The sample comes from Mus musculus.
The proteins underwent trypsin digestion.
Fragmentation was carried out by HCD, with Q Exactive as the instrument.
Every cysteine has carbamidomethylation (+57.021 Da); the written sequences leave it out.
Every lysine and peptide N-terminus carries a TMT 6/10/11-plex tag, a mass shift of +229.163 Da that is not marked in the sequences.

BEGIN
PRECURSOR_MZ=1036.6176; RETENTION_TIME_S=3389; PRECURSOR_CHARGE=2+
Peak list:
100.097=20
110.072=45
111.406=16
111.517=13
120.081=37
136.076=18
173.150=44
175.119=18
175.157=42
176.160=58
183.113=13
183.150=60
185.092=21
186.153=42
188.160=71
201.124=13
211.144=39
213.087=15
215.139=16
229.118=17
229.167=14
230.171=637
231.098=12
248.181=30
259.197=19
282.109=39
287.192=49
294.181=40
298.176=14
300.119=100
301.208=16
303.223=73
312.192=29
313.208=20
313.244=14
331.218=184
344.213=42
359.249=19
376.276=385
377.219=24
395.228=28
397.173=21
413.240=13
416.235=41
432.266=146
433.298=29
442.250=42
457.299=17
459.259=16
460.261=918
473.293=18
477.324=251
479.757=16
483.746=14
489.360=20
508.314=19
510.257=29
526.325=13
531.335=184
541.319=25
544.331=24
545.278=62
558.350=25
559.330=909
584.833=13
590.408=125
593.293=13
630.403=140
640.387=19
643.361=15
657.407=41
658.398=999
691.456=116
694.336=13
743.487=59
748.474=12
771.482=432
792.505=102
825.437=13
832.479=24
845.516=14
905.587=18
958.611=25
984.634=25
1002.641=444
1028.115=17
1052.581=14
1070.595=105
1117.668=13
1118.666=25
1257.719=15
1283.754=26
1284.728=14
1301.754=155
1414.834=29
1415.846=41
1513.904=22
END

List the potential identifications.
#1 TEVVLPSDPITTLTK (prob. 99%)

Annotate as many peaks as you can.
376.276: y1
477.324: y2
590.408: y3
691.456: y4
792.505: y5
905.587: y6
1002.641: y7
1117.668: y8
1301.754: y10
1414.834: y11
1513.904: y12
331.218: b1
460.261: b2
559.330: b3
658.398: b4
771.482: b5
1070.595: b8
359.249: y1-NH3
984.634: y7-H2O
1283.754: y10-H2O
1284.728: y10-NH3
442.250: b2-H2O
541.319: b3-H2O
640.387: b4-H2O
1052.581: b8-H2O
303.223: a1
432.266: a2
531.335: a3
630.403: a4
743.487: a5
183.150: int LP-CO
185.092: int PS
201.124: int EV-CO
211.144: int LP
213.087: int DP
215.139: int IT
229.118: int EV
282.109: int PSD-H2O
294.181: int PIT-H2O
298.176: int LPS
300.119: int PSD
312.192: int PIT
397.173: int PSDP
413.240: int PITT
510.257: int PSDPI
526.325: int PITTL
230.171: intact tag
1415.846: y11 iso1

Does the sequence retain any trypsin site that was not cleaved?
None present.